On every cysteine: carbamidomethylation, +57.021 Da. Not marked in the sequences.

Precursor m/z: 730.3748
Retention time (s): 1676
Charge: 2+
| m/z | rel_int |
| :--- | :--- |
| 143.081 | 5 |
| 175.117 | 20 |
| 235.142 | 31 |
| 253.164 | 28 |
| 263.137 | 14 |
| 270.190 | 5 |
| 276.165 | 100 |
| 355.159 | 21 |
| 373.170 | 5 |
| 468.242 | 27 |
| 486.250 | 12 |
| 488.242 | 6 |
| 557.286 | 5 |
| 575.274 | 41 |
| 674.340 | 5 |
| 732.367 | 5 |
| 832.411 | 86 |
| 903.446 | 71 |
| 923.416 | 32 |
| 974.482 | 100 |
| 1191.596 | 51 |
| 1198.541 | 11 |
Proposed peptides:
#1 AAETLAATGVSPDTR (prob. 99%)
Mods: none
Chemical formula: C60H102N18O24
Theoretical neutral mass: 1458.7314 Da
Cleavages seen: 10 of 14
Measured neutral mass: 1458.735 Da
Residues whose order the peaks leave open: E3-T4, T8-G9, P12-D13
Interpreted peaks:
m/z 175.117: y1
m/z 276.165: y2
m/z 488.242: y4
m/z 575.274: y5
m/z 674.340: y6
m/z 832.411: y8
m/z 903.446: y9
m/z 974.482: y10
m/z 143.081: b2
m/z 373.170: b4
m/z 486.250: b5
m/z 557.286: b6
m/z 355.159: b4-H2O
m/z 468.242: b5-H2O

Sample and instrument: Conditions of this sample: organism: Homo sapiens; material: dental calculus (archaeological); extract: SP3 protein extraction, trypsin digest. Proteins were cut into peptides with trypsin. These spectra were measured on Q Exactive.